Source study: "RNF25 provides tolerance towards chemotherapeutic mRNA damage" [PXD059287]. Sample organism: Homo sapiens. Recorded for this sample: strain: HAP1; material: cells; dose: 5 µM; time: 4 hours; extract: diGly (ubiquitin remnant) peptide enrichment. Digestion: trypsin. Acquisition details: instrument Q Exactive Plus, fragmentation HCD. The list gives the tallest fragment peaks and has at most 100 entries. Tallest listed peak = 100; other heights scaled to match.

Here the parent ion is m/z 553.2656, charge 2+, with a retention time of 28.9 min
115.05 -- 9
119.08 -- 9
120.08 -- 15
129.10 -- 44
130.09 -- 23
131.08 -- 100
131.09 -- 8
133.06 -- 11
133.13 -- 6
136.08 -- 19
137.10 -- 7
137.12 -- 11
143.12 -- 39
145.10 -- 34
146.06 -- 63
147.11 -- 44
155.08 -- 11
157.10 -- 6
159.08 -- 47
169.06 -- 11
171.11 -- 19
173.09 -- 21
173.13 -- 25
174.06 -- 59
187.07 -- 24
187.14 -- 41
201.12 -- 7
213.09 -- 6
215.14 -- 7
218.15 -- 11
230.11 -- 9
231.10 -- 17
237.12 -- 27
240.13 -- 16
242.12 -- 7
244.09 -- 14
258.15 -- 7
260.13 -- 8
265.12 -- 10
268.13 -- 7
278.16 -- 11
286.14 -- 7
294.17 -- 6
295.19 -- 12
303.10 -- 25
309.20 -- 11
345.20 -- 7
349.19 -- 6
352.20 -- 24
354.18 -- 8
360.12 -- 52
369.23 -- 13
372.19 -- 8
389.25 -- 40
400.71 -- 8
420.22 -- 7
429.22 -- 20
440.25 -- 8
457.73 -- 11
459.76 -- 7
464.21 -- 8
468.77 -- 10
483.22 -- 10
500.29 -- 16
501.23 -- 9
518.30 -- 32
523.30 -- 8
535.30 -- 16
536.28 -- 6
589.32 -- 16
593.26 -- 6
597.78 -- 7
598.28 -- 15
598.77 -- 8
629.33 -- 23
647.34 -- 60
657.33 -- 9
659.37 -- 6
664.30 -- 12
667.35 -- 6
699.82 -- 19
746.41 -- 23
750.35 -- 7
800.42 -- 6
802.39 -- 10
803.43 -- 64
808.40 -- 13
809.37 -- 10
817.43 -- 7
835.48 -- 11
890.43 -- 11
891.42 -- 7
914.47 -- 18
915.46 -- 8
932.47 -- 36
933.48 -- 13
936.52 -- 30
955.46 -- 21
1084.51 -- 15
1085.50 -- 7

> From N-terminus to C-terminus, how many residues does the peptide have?
It has 8 residues.

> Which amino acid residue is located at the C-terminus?
Lysine [K].

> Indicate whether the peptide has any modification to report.
Yes. Reportable: acetylation on the N-terminus and a diglycine remnant of ubiquitin on K7.

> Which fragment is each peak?
y(1) 147.11, y(2) 389.25, y(3) 518.30, y(4) 647.34, y(5) 746.41, y(6) 803.43, y(7) 932.47, b(1) 174.06, b(2) 303.10, b(3) 360.12, y(1)-H2O 129.10, y(1)-NH3 130.09, y(3)-H2O 500.29, y(4)-H2O 629.33, y(7)-H2O 914.47, y(7)-NH3 915.46, y(7)-H2O++ 457.73, a(1) 146.06, internal EGV-H2O 268.13, internal EGV 286.14

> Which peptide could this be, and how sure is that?
(ac)-MEGVEEK(gg)K
Assignment confidence: 99%
Alternative assignments: none in contention

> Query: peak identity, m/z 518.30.
m/z 518.30 represents y(3), namely the last 3 residues (EKK), charge 1+.